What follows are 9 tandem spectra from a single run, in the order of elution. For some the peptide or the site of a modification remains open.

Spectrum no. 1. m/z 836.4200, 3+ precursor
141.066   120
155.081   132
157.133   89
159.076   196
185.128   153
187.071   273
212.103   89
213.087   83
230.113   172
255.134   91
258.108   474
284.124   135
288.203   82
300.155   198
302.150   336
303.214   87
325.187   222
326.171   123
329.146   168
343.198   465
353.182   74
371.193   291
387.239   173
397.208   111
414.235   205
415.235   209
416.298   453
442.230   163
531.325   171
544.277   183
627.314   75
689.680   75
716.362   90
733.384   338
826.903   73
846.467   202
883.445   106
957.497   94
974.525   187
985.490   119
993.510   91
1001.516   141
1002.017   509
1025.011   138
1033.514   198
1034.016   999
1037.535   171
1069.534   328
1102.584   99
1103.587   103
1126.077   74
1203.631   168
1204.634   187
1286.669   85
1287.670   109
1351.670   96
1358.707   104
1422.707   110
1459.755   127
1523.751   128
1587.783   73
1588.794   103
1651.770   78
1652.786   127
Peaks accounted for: {"y2 +RK": 303.214, "y3 +I": 416.298, "y4 +D": 531.325, "y6 +SD": 733.384, "y7 +L": 846.467, "y8 +Q": 974.525, "y9 +Q[+0.9840]": 1103.587, "y10 +T": 1204.634, "y11 +M[+15.9949]": 1351.670, "y12 +A": 1422.707, "y13 +T": 1523.751, "y14 +E": 1652.786, "y14(2+)": 826.903, "y15(2+) +I": 883.445, "y17(2+) +GF": 985.490, "y18(2+) +P": 1034.016, "y19(2+) +A": 1069.534, "y20(2+) +I": 1126.077, "y6-NH3": 716.362, "y7-NH3(2+)": 415.235, "y8-NH3": 957.497, "y11-CH4SO": 1287.670, "y12-CH4SO": 1358.707, "y13-CH4SO": 1459.755, "y14-CH4SO": 1588.794, "y18-CH4SO(2+)": 1002.017, "y18-H2O(2+)": 1025.011, "y19-CH4SO(2+)": 1037.535, "b4-NH3": 353.182, "int. PGF": 302.150, "int. Q[+0.9840]QL": 371.193, "int. PGFIE": 544.277}
Best match: ANAIAPGFIETAM[+15.9949]TQ[+0.9840]QLSDDIRK (prob. 0.90); alternatively ANAIAPGFIETAM[+15.9949]TQQ[+0.9840]LSDDIRK (prob. 0.05)
The site of the modification is ambiguous.
Error: +0.3 ppm
Precursor neutral mass: 2506.238 Da

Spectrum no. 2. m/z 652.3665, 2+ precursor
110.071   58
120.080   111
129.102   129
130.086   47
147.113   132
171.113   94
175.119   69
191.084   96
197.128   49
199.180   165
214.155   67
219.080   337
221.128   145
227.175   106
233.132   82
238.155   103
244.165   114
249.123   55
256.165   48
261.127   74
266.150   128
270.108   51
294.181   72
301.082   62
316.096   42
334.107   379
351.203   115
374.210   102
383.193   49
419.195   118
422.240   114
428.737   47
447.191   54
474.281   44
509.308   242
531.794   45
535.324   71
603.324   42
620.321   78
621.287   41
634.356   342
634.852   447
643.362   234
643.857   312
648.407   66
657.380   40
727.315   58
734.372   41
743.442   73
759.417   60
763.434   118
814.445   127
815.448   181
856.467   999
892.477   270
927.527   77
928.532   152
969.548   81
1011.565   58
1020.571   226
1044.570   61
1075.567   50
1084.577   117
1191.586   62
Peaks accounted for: {"y1 +K": 147.113, "y2 +F": 294.181, "y3 +G": 351.203, "y4 +A": 422.240, "y5 +L": 535.324, "y6 +I": 648.407, "y7 +D": 763.434, "y8 +E": 892.477, "y9 +K": 1020.571, "y1-H2O": 129.102, "y1-NH3": 130.086, "b2-H2O": 266.150, "a2": 256.165, "parent-H2O(2+)": 643.362, "parent-NH3(2+)": 643.857, "immonium F": 120.080}
Best match: [+42.0106]-QLKEDILAGFK (prob. 0.80); alternatively something unlisted (prob. 0.20)
Precursor neutral mass: 1302.718 Da

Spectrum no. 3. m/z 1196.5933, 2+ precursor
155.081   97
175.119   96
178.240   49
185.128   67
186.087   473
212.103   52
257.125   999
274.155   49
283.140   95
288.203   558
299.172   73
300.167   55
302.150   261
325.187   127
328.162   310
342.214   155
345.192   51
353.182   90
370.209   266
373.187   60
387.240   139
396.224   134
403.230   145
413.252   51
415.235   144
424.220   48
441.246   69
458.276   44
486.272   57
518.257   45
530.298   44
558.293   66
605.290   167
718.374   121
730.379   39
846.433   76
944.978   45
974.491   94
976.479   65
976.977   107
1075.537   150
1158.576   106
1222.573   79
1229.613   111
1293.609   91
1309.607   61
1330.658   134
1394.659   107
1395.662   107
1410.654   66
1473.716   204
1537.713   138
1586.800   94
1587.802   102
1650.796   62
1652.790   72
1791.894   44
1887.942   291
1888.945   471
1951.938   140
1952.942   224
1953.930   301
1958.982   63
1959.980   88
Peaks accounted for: -
Best match: no peptide assigned
Precursor neutral mass: 2391.172 Da

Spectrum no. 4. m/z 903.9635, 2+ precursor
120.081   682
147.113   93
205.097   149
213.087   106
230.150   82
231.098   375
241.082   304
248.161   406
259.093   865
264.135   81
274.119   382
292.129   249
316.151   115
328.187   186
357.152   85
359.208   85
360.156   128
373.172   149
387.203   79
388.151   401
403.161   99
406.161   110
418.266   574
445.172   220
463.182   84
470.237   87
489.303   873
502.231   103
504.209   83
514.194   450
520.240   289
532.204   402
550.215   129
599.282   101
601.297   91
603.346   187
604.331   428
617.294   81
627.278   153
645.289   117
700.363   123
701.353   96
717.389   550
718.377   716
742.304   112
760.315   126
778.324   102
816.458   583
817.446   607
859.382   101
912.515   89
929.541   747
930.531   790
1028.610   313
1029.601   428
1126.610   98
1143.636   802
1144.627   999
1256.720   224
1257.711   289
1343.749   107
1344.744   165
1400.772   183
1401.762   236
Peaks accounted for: {"y1 +K": 147.113, "y2 +T": 248.161, "y4 +GI": 418.266, "y5 +A": 489.303, "y6 +N": 603.346, "y7 +N": 717.389, "y8 +V": 816.458, "y9 +L": 929.541, "y10 +V": 1028.610, "y11 +D": 1143.636, "y12 +I": 1256.720, "y13 +S": 1343.749, "y14 +G": 1400.772, "b2 +EE": 259.093, "b3 +F": 406.161, "b4 +G": 463.182, "b5 +S": 550.215, "b7 +ID": 778.324, "y2-H2O": 230.150, "y7-NH3": 700.363, "y9-NH3": 912.515, "y11-NH3": 1126.610, "b2-H2O": 241.082, "b3-H2O": 388.151, "b4-H2O": 445.172, "b5-H2O": 532.204, "b6-H2O": 645.289, "b7-H2O": 760.315, "b8-H2O": 859.382, "a2": 231.098, "int. FG": 205.097, "int. FGS-H2O": 274.119, "int. FGS": 292.129, "int. SID": 316.151, "int. IDV": 328.187, "int. NNAG": 357.152, "int. GSID": 373.172, "immonium F": 120.081, "y13 iso1": 1344.744}
Best match: EEFGSIDVLVNNAGITK selected as M+1 (prob. 0.40); alternatively EEFGSIDVLVNN[+0.9840]AGITK (prob. 0.25); alternatively EEFGSIDVLVN[+0.9840]NAGITK (prob. 0.20); alternatively something unlisted (prob. 0.15)
Precursor neutral mass: 1805.912 Da (M+1 peak)

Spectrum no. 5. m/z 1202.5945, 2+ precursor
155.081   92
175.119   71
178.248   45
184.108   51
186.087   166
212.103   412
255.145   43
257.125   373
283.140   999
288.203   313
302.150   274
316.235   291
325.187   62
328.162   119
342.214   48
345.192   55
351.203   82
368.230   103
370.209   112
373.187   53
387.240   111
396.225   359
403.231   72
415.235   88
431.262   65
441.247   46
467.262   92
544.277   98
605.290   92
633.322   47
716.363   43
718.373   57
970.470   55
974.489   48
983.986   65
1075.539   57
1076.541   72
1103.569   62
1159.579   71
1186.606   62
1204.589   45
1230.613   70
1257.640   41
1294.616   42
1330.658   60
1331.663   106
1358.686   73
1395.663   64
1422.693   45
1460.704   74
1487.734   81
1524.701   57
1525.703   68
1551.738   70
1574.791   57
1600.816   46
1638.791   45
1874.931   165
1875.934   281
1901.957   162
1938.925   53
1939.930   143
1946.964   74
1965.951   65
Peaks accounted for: {"y1 +R": 175.119, "y2 +I": 288.203, "y3 +D": 403.231, "y5 +SD": 605.290, "y6 +L": 718.373, "y8 +QQ": 974.489, "y9 +T": 1075.539, "b2 +[+26.0157]-AN": 212.103, "b3 +A": 283.140, "b4 +I": 396.225, "b5 +A": 467.262, "y12-CH4SO": 1330.658, "a2": 184.108, "a3": 255.145, "a4": 368.230, "int. PGF": 302.150, "int. QQL": 370.209, "int. APGF": 373.187, "int. PGFI": 415.235, "int. PGFIE": 544.277, "y9 iso1": 1076.541}
Best match: [+26.0157]-ANAIAPGFIETAM[+15.9949]TQQLSDDIR (prob. 0.80); alternatively [+26.0157]-ANAIAP[+15.9949]GFIETAMTQQLSDDIR (prob. 0.05)
The site of the modification is ambiguous.
Precursor neutral mass: 2403.174 Da

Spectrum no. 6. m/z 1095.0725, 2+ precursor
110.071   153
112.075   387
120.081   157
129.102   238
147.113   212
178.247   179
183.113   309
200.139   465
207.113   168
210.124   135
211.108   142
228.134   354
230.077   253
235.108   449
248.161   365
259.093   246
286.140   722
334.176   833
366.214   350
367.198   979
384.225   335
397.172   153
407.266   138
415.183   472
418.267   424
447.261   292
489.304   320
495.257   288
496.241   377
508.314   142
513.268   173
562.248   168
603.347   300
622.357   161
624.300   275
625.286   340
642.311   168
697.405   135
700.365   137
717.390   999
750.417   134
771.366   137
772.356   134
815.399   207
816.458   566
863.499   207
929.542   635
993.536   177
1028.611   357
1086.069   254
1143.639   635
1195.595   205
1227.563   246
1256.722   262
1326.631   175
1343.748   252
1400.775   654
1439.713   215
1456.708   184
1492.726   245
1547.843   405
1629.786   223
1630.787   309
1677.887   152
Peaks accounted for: {"y1 +K": 147.113, "y2 +T": 248.161, "y4 +GI": 418.267, "y5 +A": 489.304, "y6 +N": 603.347, "y7 +N": 717.390, "y8 +V": 816.458, "y9 +L": 929.542, "y10 +V": 1028.611, "y11 +D": 1143.639, "y12 +I": 1256.722, "y13 +S": 1343.748, "y14 +G": 1400.775, "y15 +F": 1547.843, "b2 +QV": 228.134, "b3 +K[+27.9949]": 384.225, "b4 +E": 513.268, "b5 +E": 642.311, "y1-H2O": 129.102, "y7-NH3": 700.365, "b2-H2O": 210.124, "b2-NH3": 211.108, "b3-H2O": 366.214, "b3-NH3": 367.198, "b4-H2O": 495.257, "b4-NH3": 496.241, "b5-H2O": 624.300, "b5-NH3": 625.286, "b6-H2O": 771.366, "b6-NH3": 772.356, "a2": 200.139, "parent-H2O(2+)": 1086.069, "int. EE": 259.093, "int. K[+27.9949]E": 286.140, "int. K[+27.9949]EE-H2O": 397.172, "int. K[+27.9949]EE": 415.183, "int. K[+27.9949]EEF": 562.248, "immonium F": 120.081}
Best match: QVK[+27.9949]EEFGSIDVLVNNAGITK (prob. 0.90)
Error: -3.2 ppm
Precursor neutral mass: 2188.130 Da

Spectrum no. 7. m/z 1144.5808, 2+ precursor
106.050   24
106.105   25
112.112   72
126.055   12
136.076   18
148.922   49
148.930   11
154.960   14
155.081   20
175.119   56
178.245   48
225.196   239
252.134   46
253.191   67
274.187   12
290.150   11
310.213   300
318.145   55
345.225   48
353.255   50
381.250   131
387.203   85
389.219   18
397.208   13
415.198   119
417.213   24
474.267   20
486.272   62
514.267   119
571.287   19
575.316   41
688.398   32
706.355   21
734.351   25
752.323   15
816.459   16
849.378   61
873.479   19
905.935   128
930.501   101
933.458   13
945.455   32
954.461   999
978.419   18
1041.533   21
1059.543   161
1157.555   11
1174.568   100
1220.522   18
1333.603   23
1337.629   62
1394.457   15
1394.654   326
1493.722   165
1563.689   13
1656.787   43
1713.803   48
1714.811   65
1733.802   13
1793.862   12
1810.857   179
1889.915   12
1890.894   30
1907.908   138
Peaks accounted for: {"y1 +R": 175.119, "y2 +V": 274.187, "y3 +A": 345.225, "y4 +E": 474.267, "y5 +T": 575.316, "y6 +L": 688.398, "y7 +Q": 816.459, "y8 +G": 873.479, "y9 +G": 930.501, "y10 +E": 1059.543, "y11 +D": 1174.568, "y12 +Y": 1337.629, "y13 +G": 1394.654, "y14 +V": 1493.722, "y15 +Y": 1656.787, "y16 +G": 1713.803, "y17 +P": 1810.857, "y17(2+)": 905.935, "y18 +P": 1907.908, "y18(2+)": 954.461, "b2 +[+26.0157]-LI": 253.191, "b3 +G": 310.213, "b4 +A": 381.250, "y10-H2O": 1041.533, "y18-H2O": 1889.915, "y18-NH3": 1890.894, "y18-H2O(2+)": 945.455, "a1": 112.112, "a2": 225.196, "a4": 353.255, "int. PG": 155.081, "int. PPG": 252.134, "int. PGY": 318.145, "int. PPGY": 415.198, "int. PGYV": 417.213, "int. PPGYV": 514.267, "int. PPGYVG": 571.287, "immonium Y": 136.076, "y16 iso1": 1714.811}
Best match: [+26.0157]-LIGAPPGYVGYDEGGQLTEAVR (prob. 0.85); alternatively something unlisted (prob. 0.15)
Error: -0.6 ppm
Precursor neutral mass: 2287.147 Da

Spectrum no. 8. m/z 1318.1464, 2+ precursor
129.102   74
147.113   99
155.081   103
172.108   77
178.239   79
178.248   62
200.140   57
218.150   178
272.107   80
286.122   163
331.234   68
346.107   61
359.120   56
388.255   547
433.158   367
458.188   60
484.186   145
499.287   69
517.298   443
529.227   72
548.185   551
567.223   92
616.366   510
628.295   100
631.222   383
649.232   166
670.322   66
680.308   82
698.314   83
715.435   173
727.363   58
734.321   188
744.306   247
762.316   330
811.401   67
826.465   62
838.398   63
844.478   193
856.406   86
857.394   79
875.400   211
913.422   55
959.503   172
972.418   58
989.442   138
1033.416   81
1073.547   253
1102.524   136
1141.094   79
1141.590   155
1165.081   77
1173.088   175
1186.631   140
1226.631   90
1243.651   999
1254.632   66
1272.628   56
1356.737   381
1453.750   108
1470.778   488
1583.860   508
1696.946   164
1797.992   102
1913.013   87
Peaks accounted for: {"y1 +K": 147.113, "y2 +A": 218.150, "y3 +L": 331.234, "y4 +G": 388.255, "y5 +E": 517.298, "y6 +V": 616.366, "y7 +V": 715.435, "y8 +E": 844.478, "y9 +D": 959.503, "y10 +N": 1073.547, "y11 +L": 1186.631, "y12 +G": 1243.651, "y13 +L": 1356.737, "y14 +N": 1470.778, "y15 +L": 1583.860, "y16 +I": 1696.946, "y17 +T": 1797.992, "y18 +D": 1913.013, "y22(2+)": 1173.088, "y1-H2O": 129.102, "y2-H2O": 200.140, "y5-H2O": 499.287, "y8-H2O": 826.465, "y12-NH3": 1226.631, "y14-NH3": 1453.750, "y22-CH4SO(2+)": 1141.094, "b3-H2O": 272.107, "b10-H2O": 1033.416, "int. PG": 155.081, "int. MPG": 286.122, "int. NDE": 359.120, "int. PGMM[+15.9949]": 433.158, "int. NDEV": 458.188, "int. PGMM[+15.9949]D": 548.185, "int. PGMM[+15.9949]DT": 649.232, "y22-CH4SO(2+) iso1": 1141.590}
Best match: ASMPGMM[+15.9949]DTILNLGLNDEVVEGLAK selected as M+1 (prob. 0.50); alternatively ASMPGM[+15.9949]MDTILNLGLNDEVVEGLAK selected as M+1 (prob. 0.35); alternatively ASMP[+15.9949]GMMDTILNLGLNDEVVEGLAK selected as M+1 (prob. 0.10)
The site of the modification is ambiguous.
Precursor neutral mass: 2634.278 Da (M+1 peak)

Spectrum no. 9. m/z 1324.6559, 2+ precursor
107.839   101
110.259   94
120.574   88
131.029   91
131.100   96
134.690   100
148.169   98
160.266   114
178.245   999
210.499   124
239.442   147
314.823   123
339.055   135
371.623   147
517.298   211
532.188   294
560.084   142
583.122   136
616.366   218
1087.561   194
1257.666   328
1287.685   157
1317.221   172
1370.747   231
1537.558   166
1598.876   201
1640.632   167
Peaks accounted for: -
Best match: unassigned
Precursor neutral mass: 2647.297 Da

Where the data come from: The sample was sourced from Prevotella intermedia ATCC 25611 = DSM 20706. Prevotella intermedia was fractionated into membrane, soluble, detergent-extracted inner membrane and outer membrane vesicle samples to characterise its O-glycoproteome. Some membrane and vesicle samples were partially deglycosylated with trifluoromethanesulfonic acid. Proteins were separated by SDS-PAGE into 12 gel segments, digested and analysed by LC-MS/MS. Sample conditions: strain: ATCC 25611. The protease here was trypsin. Fragmentation was carried out by HCD, with Orbitrap Fusion Lumos as the instrument.